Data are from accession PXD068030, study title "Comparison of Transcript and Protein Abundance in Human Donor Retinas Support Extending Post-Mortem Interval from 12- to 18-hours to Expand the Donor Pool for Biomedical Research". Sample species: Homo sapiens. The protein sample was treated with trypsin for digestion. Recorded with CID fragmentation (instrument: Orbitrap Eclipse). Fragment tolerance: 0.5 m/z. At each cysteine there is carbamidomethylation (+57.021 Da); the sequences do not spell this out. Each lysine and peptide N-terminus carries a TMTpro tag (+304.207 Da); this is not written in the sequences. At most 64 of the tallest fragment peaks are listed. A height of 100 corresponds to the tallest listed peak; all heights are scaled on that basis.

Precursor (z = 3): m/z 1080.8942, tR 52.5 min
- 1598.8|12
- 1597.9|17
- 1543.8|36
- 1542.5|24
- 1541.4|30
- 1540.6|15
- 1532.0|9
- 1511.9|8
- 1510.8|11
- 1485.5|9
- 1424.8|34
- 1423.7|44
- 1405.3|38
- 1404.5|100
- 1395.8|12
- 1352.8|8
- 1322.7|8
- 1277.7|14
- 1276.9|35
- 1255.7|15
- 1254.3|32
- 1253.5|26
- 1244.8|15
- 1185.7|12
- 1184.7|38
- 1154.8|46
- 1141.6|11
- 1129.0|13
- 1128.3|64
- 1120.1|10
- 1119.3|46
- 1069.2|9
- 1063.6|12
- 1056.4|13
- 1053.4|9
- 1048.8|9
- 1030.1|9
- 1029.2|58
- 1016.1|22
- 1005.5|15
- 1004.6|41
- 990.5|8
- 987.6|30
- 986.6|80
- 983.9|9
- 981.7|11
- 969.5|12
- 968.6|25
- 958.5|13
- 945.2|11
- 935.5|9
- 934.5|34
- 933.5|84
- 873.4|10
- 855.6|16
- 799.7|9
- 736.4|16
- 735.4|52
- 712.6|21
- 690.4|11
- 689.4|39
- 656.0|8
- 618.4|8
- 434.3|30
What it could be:
1. EPSAPSIPTPAYQSSPAGGHAPTPPTPAPR (99%)
Modified residues: only the fixed ones; Precursor error: +2.2 ppm; Protein match: Programmed cell death 6-interacting protein (PDCD6IP, Q8WUM4); Position in protein: 716-745; Protein's organism: Homo sapiens; Order taken from the database: P2-S3, P5-S6, P8-T9, P10-A11, Y12-Q13, P16-A17, P22-T23, P24-A28, P29-R30
Ion assignments: {"b1": 434.3, "b3": 618.4, "b4": 689.4, "b4 isotope": 690.4, "y15 2+": 712.6, "y7": 735.4, "y7 isotope": 736.4, "y17 2+": 799.7, "b6": 873.4, "y9": 933.5, "y9 isotope": 934.5, "y19 2+": 945.2, "b7-H2O": 968.6, "b7-H2O isotope": 969.5, "b7": 986.6, "y10": 1004.6, "y10 isotope": 1005.5, "y21 2+": 1029.2, "b20 2+": 1119.3, "y23 2+": 1128.3, "y11": 1141.6, "b21 2+": 1154.8, "b9 or y24 2+": 1184.7, "b23-H2O 2+": 1244.8, "b23 2+": 1253.5, "y13": 1255.7, "y26 2+": 1276.9, "b11": 1352.8, "y29 2+": 1404.5, "y15": 1423.7, "y15 isotope": 1424.8, "b28 2+": 1485.5, "y16": 1510.8, "y16 isotope": 1511.9, "y17": 1597.9, "y17 isotope": 1598.8}